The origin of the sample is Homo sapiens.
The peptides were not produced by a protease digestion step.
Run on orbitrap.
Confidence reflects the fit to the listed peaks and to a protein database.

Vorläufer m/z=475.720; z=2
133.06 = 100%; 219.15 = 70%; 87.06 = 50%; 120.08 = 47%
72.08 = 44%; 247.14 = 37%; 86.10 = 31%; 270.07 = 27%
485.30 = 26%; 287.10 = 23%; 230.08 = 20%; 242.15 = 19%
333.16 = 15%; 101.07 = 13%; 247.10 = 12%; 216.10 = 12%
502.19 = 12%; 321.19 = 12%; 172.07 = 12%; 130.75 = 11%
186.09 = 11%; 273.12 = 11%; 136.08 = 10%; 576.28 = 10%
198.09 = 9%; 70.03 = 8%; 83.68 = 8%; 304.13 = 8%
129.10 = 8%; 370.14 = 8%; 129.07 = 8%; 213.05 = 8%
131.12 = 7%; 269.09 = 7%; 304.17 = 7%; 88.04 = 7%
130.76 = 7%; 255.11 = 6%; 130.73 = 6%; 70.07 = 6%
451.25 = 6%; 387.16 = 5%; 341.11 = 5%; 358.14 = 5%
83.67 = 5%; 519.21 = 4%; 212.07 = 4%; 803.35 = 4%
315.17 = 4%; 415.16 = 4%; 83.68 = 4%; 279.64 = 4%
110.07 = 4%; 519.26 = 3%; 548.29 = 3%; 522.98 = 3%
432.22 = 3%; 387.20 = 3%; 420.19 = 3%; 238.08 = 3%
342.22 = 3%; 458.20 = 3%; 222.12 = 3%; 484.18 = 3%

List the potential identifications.
1) VFGQSGAGNN, 0.99

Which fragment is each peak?
ion	m/z
y1	133.06
y2	247.10
y3	304.13
y6	519.21
b2	247.14
b3	304.17
b4	432.22
b5	519.26
b6	576.28
y2-17	230.08
y3-17	287.10
y4-17	358.14
y5-17	415.16
y6-17	502.19
a2	219.15
a6	548.29
int. GA	129.07
int. GN	172.07
int. GQ	186.09
int. QS-18	198.09
int. QS	216.10
int. GQS-18	255.11
int. GQS	273.12
int. FGQ	333.16
int. FGQS	420.19
immonium V	72.08
immonium N	87.06
immonium Q	101.07
immonium F	120.08